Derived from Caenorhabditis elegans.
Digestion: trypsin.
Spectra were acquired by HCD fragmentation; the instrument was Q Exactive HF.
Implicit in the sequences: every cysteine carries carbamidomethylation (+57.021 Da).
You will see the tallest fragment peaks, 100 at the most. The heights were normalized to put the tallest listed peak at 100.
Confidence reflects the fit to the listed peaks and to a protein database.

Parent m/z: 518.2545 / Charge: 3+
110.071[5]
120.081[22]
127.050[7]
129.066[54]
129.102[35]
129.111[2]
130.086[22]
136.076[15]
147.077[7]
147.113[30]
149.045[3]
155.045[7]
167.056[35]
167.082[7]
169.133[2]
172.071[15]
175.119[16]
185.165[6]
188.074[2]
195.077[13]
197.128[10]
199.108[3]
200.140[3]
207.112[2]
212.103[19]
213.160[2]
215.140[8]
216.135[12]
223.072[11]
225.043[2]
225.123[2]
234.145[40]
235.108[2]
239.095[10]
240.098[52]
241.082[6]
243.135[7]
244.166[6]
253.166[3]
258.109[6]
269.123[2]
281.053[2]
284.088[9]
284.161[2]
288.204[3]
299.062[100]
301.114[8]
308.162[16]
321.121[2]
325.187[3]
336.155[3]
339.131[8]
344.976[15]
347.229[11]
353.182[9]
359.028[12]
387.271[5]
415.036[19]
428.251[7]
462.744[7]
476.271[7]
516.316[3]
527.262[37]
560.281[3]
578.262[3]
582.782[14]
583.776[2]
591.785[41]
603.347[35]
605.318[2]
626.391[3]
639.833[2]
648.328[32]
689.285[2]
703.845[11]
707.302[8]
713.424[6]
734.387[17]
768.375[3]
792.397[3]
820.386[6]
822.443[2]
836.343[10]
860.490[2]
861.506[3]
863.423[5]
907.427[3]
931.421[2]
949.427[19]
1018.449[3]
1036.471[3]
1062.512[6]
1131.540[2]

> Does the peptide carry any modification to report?
No modifications to list.

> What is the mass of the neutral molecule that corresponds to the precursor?
Evaluating 3 × (m/z − 1.00728) gives 1551.742 Da.

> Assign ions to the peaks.
y1 +K	147.11
y2 +S	234.15
y3 +L	347.23
y4 +E	476.27
y5 +E	605.32
y6 +Y	768.38
y7^2 +R	462.74
y8^2 +E	527.26
y9^2 +E	591.79
y10^2 +L	648.33
b2 +EQ	258.11
y1-18	129.10
y1-17	130.09
y2-18	216.14
y9-18^2	582.78
y11-17^2	703.85
b2-18	240.10
b2-17	241.08
b3-18	353.18
b7-17	931.42
Y immonium	136.08

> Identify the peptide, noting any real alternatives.
EQLEERYEELSK [0.99]

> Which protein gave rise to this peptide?
Acetyl-CoA carboxylase (pod-2, H2L0M0), residues 2021 to 2032.

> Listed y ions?
y1, y2, y3, y4, y5, y6, y7, y8, y9 and y10.